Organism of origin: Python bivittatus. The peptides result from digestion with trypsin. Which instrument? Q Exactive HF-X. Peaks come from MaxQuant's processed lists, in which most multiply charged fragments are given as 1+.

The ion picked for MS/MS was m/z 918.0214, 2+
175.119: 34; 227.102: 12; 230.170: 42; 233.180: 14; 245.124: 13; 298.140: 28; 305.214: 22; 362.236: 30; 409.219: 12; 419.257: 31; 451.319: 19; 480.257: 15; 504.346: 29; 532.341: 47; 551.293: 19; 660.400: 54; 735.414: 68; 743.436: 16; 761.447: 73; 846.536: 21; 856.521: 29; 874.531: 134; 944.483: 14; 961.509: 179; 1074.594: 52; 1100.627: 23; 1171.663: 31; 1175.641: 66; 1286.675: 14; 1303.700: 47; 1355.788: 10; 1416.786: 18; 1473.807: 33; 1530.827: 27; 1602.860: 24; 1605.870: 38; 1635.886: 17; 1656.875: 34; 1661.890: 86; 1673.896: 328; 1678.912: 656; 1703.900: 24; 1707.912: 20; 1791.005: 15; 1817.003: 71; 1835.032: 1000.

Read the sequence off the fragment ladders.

The precursor has m/z 918.0214 and charge 2+, which gives a neutral mass of 1834.028 Da.

The y ions, taken from the C-terminus, build up from water plus a proton (19.018):
y1 175.119: +156.101 = R
y3 409.219: +234.100 = possibly A + Y, or F + S, or H + P
y4 480.257: +71.038 = A
y5 551.293: +71.036 = A
y7 735.414: +184.121 = possibly A + L/I
y9 961.509: +226.095 = possibly E + P
y10 1074.594: +113.085 = L/I
y11 1175.641: +101.047 = T
y12 1303.700: +128.059 = Q
y13 1416.786: +113.086 = L/I
y14 1473.807: +57.021 = G
MH+ exceeds the last y ion by 361.23, corresponding to G with the terminal +304.21

b fragments, read from the N-terminus, starting with one proton (1.007):
b1 362.236: +361.229 = G with the terminal +304.21
b2 419.257: +57.021 = G
b3 532.341: +113.084 = L/I
b4 660.400: +128.059 = Q
b5 761.447: +101.047 = T
b6 874.531: +113.084 = L/I
b8 1100.627: +226.096 = possibly E + P
b9 1171.663: +71.036 = A
b11 1355.788: +184.125 = possibly A + L/I

The complement of y 551.293 lies 113.09 from b 1171.663: L/I

Result: (+304.21)-GGLQTL<gap 226.096>ALAA<gap 234.100>R, incomplete where a mass is shown. I and L are not distinguished.

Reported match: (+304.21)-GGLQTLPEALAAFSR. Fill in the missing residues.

The gap of 226.096 is PE, calculated 226.095.
The gap of 234.100 is FS, calculated 234.100.
The whole peptide comes to 1834.027 Da, against 1834.028 measured.

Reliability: 0.99
Ion assignments:
1835.032 → parent
961.509 → y9
874.531 → b6
761.447 → b5
735.414 → y7
1175.641 → y11
660.400 → b4
1074.594 → y10
1303.700 → y12
532.341 → b3
175.119 → y1
1473.807 → y14
419.257 → b2
1171.663 → b9
362.236 → b1
856.521 → b6-H2O
504.346 → a3
298.140 → internal-PEA
1100.627 → b8
305.214 → whole tag
846.536 → a6
551.293 → y5
1416.786 → y13
743.436 → b5-H2O
480.257 → y4
944.483 → y9-NH3
1286.675 → y12-NH3
245.124 → y2-NH3
409.219 → y3
1355.788 → b11